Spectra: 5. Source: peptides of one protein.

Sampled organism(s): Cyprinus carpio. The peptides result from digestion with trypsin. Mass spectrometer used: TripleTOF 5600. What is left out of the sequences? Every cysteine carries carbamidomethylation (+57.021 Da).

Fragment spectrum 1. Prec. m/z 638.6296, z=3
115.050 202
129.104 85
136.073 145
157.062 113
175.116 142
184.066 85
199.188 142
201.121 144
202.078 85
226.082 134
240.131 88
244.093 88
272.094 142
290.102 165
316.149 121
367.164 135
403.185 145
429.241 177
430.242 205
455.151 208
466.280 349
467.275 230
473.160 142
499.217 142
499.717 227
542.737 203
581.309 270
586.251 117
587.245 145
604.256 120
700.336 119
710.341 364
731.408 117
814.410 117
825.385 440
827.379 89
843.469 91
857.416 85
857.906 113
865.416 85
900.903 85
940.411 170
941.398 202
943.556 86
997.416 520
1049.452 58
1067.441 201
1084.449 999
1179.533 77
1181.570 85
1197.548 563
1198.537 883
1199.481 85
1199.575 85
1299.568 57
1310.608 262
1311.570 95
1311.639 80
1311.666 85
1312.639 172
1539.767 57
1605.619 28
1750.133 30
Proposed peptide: GGSSSDILLSGDDEDYKR [high, 99%]
Fragment matches: y1 (175.12), y3 (466.28), y4 (581.31), y5 (710.34), y6 (825.39), y7 (940.41), y8 (997.42), y8^2+ (499.22), y9 (1084.45), y9^2+ (542.74), y10 (1197.55), y11 (1310.61), b2 (115.05), b7 (604.26), y9-17 (1067.44), y10-18 (1179.53), b6-18 (473.16), b7-18 (586.25), int. SSD (290.10), int. SDI (316.15), int. SSDI (403.19)

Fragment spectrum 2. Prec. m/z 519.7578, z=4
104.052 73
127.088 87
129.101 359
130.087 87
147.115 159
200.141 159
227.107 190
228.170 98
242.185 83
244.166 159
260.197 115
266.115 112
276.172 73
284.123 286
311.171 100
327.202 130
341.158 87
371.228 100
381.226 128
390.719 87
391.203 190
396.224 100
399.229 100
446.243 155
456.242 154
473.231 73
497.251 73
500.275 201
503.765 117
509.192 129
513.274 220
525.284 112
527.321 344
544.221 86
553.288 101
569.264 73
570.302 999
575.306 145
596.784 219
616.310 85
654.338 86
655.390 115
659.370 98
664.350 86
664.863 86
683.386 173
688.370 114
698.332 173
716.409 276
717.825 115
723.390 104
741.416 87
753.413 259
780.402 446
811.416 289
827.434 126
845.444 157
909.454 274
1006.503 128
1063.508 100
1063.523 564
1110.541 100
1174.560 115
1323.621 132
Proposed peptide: VKIEGPEMEGPEGGFKM[+15.9949]PK [high, 99%]
Fragment matches: y1 (147.12), y2 (244.17), y3 (391.20), y6 (723.39), y7 (780.40), y8 (909.45), y9 (1006.50), y9^2+ (503.77), y10 (1063.52), y11^2+ (596.78), y12 (1323.62), b2 (228.17), b5 (527.32), b7 (753.41), y1-18 (129.10), y1-17 (130.09), y3-64 (327.20), y7-64 (716.41), y11-18 (1174.56), y13-18^2+ (717.83), int. EGP-18 (266.12), int. EGP (284.12), int. KIE (371.23), int. PEGGFK (616.31), imm M (104.05)

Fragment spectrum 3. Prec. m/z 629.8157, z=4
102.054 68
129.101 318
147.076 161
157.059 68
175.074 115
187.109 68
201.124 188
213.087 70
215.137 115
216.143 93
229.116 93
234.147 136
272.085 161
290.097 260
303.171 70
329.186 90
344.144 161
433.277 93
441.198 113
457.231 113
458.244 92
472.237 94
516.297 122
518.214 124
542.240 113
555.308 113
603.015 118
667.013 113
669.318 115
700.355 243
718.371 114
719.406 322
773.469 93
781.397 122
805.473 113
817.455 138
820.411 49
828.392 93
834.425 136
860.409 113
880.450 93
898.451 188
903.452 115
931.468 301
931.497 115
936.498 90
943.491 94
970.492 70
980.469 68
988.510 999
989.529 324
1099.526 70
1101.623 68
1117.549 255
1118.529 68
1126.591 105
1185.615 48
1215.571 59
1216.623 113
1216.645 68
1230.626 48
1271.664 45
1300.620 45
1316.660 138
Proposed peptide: SSDIDIKTPDLDVEGPDGQTKGTK [high, 99%]
Fragment matches: y4 (433.28), y7 (719.41), y8 (834.43), y9 (931.50), y10 (988.51), y11 (1117.55), y12 (1216.62), y18^2+ (943.49), y19^3+ (667.01), y22^3+ (781.40), b2 (175.07), b3 (290.10), b5 (518.21), b11 (1185.62), b12 (1300.62), b13^2+ (700.36), y1-18 (129.10), y10-18 (970.49), y11-18 (1099.53), b2-18 (157.06), b3-18 (272.09), a2 (147.08), int. PD (213.09), int. DID (344.14), int. PDLD (441.20), int. DIDI (457.23), imm E (102.05)

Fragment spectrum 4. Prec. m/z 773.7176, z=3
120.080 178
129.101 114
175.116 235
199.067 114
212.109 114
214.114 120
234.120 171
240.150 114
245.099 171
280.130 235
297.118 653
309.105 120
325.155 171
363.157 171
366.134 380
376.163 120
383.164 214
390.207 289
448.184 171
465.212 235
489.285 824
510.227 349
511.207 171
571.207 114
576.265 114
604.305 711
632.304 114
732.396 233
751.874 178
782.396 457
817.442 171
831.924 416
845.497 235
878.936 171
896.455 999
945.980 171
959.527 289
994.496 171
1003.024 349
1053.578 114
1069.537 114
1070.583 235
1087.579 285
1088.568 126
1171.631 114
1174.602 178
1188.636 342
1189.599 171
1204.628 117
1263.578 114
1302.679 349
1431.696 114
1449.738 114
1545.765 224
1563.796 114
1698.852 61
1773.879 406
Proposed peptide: EGQNVEVNFNTQNLKDVSQR [high, 99%]
Fragment matches: y1 (175.12), y3 (390.21), y4 (489.29), y5 (604.31), y6 (732.40), y7 (845.50), y8 (959.53), y9 (1087.58), y10 (1188.64), y11 (1302.68), y12 (1449.74), y13 (1563.80), y13^2+ (782.40), y14^2+ (831.92), y15^2+ (896.46), y16^2+ (945.98), y17^2+ (1003.02), y13-18 (1545.77), y15-18 (1773.88), y17-17^2+ (994.50), b3-18 (297.12), b5-18 (510.23), b5-17 (511.21), int. NFN (376.16), imm F (120.08)

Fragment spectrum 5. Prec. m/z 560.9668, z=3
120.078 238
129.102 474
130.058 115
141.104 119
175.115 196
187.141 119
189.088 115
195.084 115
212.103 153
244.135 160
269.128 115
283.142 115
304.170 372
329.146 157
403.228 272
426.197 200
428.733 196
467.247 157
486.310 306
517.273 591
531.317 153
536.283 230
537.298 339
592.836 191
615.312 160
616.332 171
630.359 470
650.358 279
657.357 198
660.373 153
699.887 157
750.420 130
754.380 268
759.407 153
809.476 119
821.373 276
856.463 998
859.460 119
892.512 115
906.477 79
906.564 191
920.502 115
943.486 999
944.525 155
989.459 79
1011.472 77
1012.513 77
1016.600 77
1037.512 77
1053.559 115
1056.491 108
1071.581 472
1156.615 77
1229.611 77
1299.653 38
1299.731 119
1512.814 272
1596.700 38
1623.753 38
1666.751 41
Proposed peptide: APNVDIKSPELNVER [high, 99%]
Fragment matches: y3 (403.23), y4 (517.27), y5 (630.36), y6 (759.41), y7 (856.46), y7^2+ (428.73), y8 (943.49), y9 (1071.58), y9^2+ (536.28), y10^2+ (592.84), y11^2+ (650.36), y12^2+ (699.89), y13 (1512.81), b3 (283.14), y9-18 (1053.56), a2 (141.10), int. PN (212.10), int. NVD (329.15), int. PNVD (426.20)

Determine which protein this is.
LOW QUALITY PROTEIN: neuroblast differentiation-associated protein AHNAK-like (LOC109077176, A0A9R0ADB4).